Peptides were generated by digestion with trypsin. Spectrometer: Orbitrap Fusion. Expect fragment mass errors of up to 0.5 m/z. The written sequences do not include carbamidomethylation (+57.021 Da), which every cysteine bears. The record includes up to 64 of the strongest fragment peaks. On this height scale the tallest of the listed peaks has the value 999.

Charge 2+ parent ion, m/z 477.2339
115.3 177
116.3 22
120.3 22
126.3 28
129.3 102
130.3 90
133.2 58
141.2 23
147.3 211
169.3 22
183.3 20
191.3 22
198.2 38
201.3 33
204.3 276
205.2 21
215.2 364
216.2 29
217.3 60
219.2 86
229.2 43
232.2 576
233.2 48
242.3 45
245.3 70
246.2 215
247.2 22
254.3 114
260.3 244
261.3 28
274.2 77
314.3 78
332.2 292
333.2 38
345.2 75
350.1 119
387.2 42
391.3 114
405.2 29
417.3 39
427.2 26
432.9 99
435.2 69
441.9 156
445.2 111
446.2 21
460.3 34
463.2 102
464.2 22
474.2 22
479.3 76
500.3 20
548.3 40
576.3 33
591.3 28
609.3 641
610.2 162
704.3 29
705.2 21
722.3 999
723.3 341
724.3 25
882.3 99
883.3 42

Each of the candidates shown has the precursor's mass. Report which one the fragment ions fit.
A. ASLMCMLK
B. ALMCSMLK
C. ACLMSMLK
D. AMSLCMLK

Answer: C, ACLMSMLK. Matches (b and y ions) = 5 for A, 5 for B, 9 for C and 6 for D.

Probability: 0.99
Marked peaks: {"147.3": "y_1", "204.3": "a_2", "232.2": "b_2", "260.3": "y_2", "345.2": "b_3", "391.3": "y_3", "432.9": "y_7-H2O++", "441.9": "y_7++", "460.3": "y_4-H2O", "591.3": "y_5-H2O", "609.3": "y_5", "610.2": "y_5 13C", "722.3": "y_6", "723.3": "y_6 13C", "882.3": "y_7", "883.3": "y_7 13C"}